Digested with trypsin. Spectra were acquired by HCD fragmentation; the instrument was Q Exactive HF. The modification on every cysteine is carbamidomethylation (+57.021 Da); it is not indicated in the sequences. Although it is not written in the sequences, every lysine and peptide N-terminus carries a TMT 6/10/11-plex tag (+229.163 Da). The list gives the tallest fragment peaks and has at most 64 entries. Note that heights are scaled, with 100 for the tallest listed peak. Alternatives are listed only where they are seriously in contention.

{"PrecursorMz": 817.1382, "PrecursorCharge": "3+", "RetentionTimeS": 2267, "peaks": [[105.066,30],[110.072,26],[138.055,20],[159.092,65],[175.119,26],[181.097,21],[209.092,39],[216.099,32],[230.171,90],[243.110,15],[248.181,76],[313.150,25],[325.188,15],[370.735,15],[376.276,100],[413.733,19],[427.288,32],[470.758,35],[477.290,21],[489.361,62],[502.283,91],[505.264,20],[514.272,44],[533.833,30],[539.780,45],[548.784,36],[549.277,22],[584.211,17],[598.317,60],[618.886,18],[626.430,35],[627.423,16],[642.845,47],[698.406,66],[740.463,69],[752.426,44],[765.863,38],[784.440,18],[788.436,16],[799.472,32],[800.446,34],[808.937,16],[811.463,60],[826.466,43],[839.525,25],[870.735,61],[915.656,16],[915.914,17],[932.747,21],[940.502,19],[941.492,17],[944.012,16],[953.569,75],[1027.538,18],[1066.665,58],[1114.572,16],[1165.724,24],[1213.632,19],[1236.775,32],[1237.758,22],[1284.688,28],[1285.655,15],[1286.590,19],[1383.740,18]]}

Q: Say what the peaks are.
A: 376.276 is y1; 502.283 is b3; 230.171 is whole tag; 953.569 is y6; 740.463 is y4; 698.406 is b5; 489.361 is y2; 811.463 is prec-NH3+++; 1066.665 is y7; 826.466 is b6; 626.430 is y3; 1236.775 is y9; 533.833 is y7++; 1284.688 is b11; 110.072 is immonium H; 839.525 is y5; 1165.724 is y8; 477.290 is y6++; 1213.632 is b10; 940.502 is b7; 618.886 is y9++; 1027.538 is b8; 1383.740 is b12; 1114.572 is b9; 370.735 is y4++; 243.110 is QN internal; 325.188 is PVQ internal

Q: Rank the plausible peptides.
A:
#1 NSAPVQNSSVAVLNVNHIK | 99%

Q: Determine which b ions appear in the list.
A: b3, b5, b6, b7, b8, b9, b10, b11 and b12.

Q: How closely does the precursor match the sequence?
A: Calc. m/z 817.1358, error +3.0 ppm.